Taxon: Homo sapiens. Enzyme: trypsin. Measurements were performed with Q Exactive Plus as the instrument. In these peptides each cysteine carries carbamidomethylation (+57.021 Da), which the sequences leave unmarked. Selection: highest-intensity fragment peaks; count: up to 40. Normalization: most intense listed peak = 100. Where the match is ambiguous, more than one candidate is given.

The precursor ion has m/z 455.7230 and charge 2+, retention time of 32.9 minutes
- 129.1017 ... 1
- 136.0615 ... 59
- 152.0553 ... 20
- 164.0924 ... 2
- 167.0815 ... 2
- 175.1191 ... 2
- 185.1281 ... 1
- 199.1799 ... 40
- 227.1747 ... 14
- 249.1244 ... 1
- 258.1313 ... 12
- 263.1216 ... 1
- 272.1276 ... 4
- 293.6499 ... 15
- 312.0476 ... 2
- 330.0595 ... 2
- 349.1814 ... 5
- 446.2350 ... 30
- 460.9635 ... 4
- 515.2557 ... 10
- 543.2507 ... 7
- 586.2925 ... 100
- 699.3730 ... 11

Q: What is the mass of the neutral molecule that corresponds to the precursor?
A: 909.431 Da = 2 × (m/z − 1.00728).

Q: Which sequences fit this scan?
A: LLAS(+79.97)PSSR (99%)

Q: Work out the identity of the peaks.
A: 175.1191 y(1), 185.1281 int. LA, 199.1799 a(2), 227.1747 b(2), 258.1313 y(5)-H3PO4++, 293.6499 y(6)-H3PO4++, 349.1814 y(3), 446.2350 y(4), 515.2557 y(5)-H3PO4, 586.2925 y(6)-H3PO4, 699.3730 y(7)-H3PO4

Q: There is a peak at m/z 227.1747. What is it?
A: The identity of the m/z 227.1747 peak is b(2): the first 2 residues (LL), charge 1+.

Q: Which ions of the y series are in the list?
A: y1, y3 and y4.

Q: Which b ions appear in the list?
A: b2.

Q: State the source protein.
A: Condensin complex subunit 2 (NCAPH, Q15003), residues 84 to 91.